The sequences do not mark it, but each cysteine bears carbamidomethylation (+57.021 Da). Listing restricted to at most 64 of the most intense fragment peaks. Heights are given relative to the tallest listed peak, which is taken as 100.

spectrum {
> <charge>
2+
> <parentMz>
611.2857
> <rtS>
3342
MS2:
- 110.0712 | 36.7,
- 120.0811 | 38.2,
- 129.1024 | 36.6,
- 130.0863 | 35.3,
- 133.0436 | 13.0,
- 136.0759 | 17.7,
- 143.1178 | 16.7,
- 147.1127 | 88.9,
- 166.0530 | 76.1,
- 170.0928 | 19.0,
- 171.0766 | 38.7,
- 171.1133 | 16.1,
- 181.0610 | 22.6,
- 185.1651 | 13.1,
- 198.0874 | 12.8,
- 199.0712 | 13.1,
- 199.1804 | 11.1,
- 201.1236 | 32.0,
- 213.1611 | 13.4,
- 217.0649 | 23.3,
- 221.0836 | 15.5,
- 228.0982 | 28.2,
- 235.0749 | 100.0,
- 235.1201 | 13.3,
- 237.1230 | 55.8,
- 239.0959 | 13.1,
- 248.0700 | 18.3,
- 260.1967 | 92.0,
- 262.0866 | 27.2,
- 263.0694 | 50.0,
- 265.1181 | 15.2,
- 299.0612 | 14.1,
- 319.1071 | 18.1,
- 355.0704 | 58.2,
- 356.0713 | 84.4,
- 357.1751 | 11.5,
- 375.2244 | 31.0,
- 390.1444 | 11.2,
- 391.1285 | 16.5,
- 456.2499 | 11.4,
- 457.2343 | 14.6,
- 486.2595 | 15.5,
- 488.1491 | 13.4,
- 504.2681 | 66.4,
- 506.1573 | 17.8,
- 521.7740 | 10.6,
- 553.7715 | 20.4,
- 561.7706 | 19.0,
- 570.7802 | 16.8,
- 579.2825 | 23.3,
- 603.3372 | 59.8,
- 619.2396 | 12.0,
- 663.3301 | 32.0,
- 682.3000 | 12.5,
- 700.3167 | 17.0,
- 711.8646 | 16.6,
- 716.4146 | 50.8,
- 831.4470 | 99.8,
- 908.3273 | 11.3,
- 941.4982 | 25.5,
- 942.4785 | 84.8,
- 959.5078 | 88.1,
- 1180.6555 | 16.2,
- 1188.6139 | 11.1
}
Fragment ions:
147.1127  y1 +K
260.1967  y2 +L
375.2244  y3 +D
504.2681  y4 +E
603.3372  y5 +V
716.4146  y6 +L
831.4470  y7 +D
959.5078  y8 +Q
553.7715  y9 2+ +M[+15.9949]
263.0694  b2 +N[+0.9840]M[+15.9949]
391.1285  b3 +Q
506.1573  b4 +D
619.2396  b5 +L
129.1024  y1-H2O
130.0863  y1-NH3
486.2595  y4-H2O
941.4982  y8-H2O
942.4785  y8-NH3
521.7740  y9-CH4SO 2+
199.0712  b2-CH4SO
488.1491  b4-H2O
235.0749  a2
185.1651  int(LV-CO)
213.1611  int(LV)
357.1751  int(QDL)
Candidates, best first:
1. N[+0.9840]M[+15.9949]QDLVEDLK, probability 0.99
Molecular formula: C50H84N12O21S
Error: -2.1 ppm
Intensity explained: 53%
Bond coverage: 9 of 9
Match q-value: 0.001
Measured neutral mass: 1220.557 Da

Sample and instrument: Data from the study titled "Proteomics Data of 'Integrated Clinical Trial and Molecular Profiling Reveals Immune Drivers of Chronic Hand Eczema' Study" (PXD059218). In terms of species, the sample is from Homo sapiens. Conditions of this sample: material: skin. The peptides result from digestion with trypsin. The peptide ions were fragmented by HCD; the mass spectrometer was Orbitrap Exploris 480.